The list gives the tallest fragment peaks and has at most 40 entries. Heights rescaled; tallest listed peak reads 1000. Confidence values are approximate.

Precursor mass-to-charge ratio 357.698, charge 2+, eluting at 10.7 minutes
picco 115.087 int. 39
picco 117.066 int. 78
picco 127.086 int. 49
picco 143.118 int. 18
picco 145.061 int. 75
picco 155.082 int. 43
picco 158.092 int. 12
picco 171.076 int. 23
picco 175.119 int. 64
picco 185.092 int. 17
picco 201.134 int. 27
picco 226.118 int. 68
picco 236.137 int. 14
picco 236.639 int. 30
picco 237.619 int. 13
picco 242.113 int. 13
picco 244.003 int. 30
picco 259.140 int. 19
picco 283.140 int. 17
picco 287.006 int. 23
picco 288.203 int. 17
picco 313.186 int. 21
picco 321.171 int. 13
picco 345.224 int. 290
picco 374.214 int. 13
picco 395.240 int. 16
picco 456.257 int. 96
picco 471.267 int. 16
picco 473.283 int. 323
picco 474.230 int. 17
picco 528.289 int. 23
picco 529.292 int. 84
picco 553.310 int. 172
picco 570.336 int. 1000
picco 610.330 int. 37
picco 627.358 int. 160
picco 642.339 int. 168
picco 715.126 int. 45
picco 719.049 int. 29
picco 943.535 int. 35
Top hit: SGPQGIR
Probability: 99%
PTMs: none
Formula: C29H51N11O10
Explained intensity: 77%
Bonds covered: 6 of 6
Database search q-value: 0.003
Precursor neutral mass: 713.381 Da
Order not fixed by the main ion series: none
Explained peaks: y5 at 570.336; y4 at 473.283; y3 at 345.224; y5-NH3 at 553.310; y6 at 627.358; y4-NH3 at 456.257; a2 at 117.066; b2 at 145.061; internal-PQ at 226.118; y1 at 175.119; internal-GP-CO at 127.086; internal-GP at 155.082; y6-NH3 at 610.330; internal-GPQ at 283.140; y2 at 288.203; b3 at 242.113; y1-NH3 at 158.092

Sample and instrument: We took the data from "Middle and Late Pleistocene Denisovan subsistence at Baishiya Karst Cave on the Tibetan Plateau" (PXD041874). The protein sample was treated with trypsin for digestion. Instrument: Orbitrap Exploris 480.